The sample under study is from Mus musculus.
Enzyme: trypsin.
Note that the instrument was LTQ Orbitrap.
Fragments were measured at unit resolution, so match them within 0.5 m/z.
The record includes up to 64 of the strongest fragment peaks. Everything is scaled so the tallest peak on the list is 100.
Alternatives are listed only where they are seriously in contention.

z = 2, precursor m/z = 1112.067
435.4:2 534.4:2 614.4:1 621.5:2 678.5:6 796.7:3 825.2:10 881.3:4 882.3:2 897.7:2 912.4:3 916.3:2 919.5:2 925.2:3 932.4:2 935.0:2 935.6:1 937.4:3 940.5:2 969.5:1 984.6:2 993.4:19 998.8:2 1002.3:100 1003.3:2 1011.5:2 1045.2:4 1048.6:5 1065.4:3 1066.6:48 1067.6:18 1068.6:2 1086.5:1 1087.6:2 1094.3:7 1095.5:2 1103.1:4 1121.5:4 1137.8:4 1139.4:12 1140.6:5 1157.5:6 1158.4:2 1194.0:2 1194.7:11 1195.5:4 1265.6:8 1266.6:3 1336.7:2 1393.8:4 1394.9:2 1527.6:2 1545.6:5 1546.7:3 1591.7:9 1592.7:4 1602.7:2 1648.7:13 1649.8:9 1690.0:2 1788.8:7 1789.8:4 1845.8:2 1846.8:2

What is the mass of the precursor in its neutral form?
The m/z less the proton mass (1.00728), all multiplied by 2, is 2222.119 Da.

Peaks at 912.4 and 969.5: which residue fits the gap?
The gap comes to 57.1. The residue that fits is glycine (G), residue mass 57.0.

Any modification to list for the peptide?
Yes, the peptide bears a heavy SILAC label on K26.

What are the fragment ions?
435.4 [y(5)+], 534.4 [y(6)+], 678.5 [y(8)+], 912.4 [y(10)+], 969.5 [y(11)+], 1066.6 [y(12)+], 1137.8 [y(13)+], 1194.7 [y(14)+], 1265.6 [y(15)+], 1393.8 [y(17)+], 1591.7 [y(19)+], 796.7 [y(19)++], 1648.7 [y(20)+], 825.2 [y(20)++], 881.3 [y(21)++], 925.2 [y(22)++], 1002.3 [y(24)++], 1086.5 [b(13)+], 1157.5 [b(14)+], 1545.6 [b(18)+], 1602.7 [b(19)+], 1690.0 [b(20)+], 1788.8 [b(21)+], 1845.8 [b(22)+], 1048.6 [y(12)-H2O+], 940.5 [b(11)-H2O+], 1011.5 [b(12)-H2O+], 1139.4 [b(14)-H2O+], 993.4 [y(24)-H2O++ or y(24)-NH3++], 1103.1 [prec-H2O++], 1067.6 [y(12)+ 13C], 1140.6 [b(14)-H2O+ 13C], 1158.4 [b(14)+ 13C], 1195.5 [y(14)+ 13C], 1266.6 [y(15)+ 13C], 1394.9 [y(17)+ 13C], 1546.7 [b(18)+ 13C], 1592.7 [y(19)+ 13C], 1649.8 [y(20)+ 13C], 1789.8 [b(21)+ 13C], 1846.8 [b(22)+ 13C]

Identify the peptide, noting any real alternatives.
GYPGSIGPTGAAGAPGPHGSVGPAGK(+6.02)
Match confidence: 99%

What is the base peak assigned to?
The signal at m/z 1002.3 corresponds to y(24)++, namely the last 24 residues (PGSIGPTGAAGAPGPHGSVGPAGK), charge 2+.

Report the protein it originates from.
Collagen alpha-2(I) chain (Col1a2, Q01149), residues 955 to 980.

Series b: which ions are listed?
b13, b14, b18, b19, b20, b21 and b22.

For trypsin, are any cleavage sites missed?
No missed cleavages.